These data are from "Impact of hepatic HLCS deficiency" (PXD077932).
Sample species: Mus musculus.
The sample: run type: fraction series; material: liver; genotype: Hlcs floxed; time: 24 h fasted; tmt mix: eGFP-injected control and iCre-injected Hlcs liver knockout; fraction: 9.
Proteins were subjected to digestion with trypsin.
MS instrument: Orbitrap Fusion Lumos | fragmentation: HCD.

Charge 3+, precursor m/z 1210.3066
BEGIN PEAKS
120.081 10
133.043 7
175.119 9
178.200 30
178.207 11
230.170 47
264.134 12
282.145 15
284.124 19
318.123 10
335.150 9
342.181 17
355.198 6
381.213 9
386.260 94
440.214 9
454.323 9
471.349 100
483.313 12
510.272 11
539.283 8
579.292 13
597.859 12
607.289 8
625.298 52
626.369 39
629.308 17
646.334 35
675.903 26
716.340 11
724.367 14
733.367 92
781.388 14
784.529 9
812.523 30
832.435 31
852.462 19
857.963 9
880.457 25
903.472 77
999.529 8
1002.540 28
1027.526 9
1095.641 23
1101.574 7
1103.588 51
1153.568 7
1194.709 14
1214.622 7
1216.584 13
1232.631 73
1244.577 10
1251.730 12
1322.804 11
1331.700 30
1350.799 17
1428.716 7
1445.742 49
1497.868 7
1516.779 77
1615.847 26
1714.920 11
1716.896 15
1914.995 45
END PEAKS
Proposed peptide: LK[TMT6plex]PPFPADVGVFGC[Carbamidomethyl]PTTVANVETVAVSPTIC[Carbamidomethyl]R - secure, 99%
Modifications: a TMT 6/10/11-plex tag on K2, carbamidomethylation on C14 and carbamidomethylation on C31; Elemental formula: C160[13C]4H263N40[15N]O47S2; Explained intensity: 79%
Peaks accounted for: 120.081 (immonium F); 133.043 (immonium C(cam)); 175.119 (y1); 230.170 (cleaved tag); 284.124 (internal PAD); 318.123 (y2-NH3); 335.150 (y2); 342.181 (internal PPF); 355.198 (internal AVSP); 440.214 (internal PADVG); 454.323 (b2-NH3); 471.349 (b2); 510.272 (internal PPFPA); 539.283 (internal PADVGV); 597.859 (b9^2); 625.298 (internal PPFPAD); 626.369 (b10^2); 629.308 (y5-NH3); 646.334 (y5); 675.903 (b11^2); 716.340 (y6-NH3); 733.367 (y6); 784.529 (a5); 812.523 (b5); 832.435 (y7); 857.963 (b14^2); 903.472 (y8); 1002.540 (y9); 1095.641 (b8); 1103.588 (y10); 1194.709 (b9); 1214.622 (y11-H2O); 1232.631 (y11); 1251.730 (b10); 1322.804 (a11); 1331.700 (y12); 1350.799 (b11); 1428.716 (y13-NH3); 1445.742 (y13); 1497.868 (b12); 1516.779 (y14); 1615.847 (y15); 1714.920 (b14); 1716.896 (y16); 1914.995 (y18)